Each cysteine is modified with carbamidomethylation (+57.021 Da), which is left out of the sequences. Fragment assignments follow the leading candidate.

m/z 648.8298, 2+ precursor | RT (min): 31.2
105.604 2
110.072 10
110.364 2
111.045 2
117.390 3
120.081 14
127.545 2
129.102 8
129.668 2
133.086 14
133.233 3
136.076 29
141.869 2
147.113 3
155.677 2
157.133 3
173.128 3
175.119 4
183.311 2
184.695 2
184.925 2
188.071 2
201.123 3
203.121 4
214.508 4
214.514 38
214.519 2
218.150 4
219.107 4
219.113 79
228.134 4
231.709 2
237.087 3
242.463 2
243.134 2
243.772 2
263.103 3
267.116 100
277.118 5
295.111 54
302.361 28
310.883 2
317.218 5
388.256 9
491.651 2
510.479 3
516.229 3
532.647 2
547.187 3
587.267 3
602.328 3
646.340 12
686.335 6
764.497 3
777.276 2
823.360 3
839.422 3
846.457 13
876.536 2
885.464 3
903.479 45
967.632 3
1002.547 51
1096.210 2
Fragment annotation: {"y1": 147.113, "y2": 218.150, "y3": 317.218, "y4": 388.256, "y6": 646.340, "y8": 846.457, "y9": 903.479, "y10": 1002.547, "b2": 295.111, "y1-H2O": 129.102, "y2-NH3": 201.123, "y9-H2O": 885.464, "a2": 267.116, "internal-IE": 243.134, "imm. Y": 136.076}
Rank 1: YMVGSIEEAVAK
Match confidence: high
Modified residues: none | Monoisotopic mass: 1295.6431 Da | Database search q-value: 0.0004 | Protein: ATP synthase subunit beta (atpD, Q5ZRA1) | Cleavage: one end was not made by the enzyme | Residues whose order the peaks leave open: Y1-M2, S5-I6

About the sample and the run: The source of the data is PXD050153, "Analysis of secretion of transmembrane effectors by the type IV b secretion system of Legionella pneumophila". In terms of species, the sample is from Legionella pneumophila. The study asks how transmembrane-domain effectors of Legionella pneumophila are secreted by the type IVb (Dot/Icm) secretion system. Bacterial crude membranes were separated on a sucrose density gradient into 12 fractions, and fractions were analysed by in-gel digestion and LC-MS/MS to profile effector localisation. Some inner membrane samples were urea-extracted before analysis. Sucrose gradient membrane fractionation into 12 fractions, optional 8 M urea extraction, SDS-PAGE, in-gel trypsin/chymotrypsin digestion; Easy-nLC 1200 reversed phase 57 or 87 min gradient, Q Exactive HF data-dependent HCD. Enzyme used for proteolysis: trypsin. Fragmentation was carried out by HCD.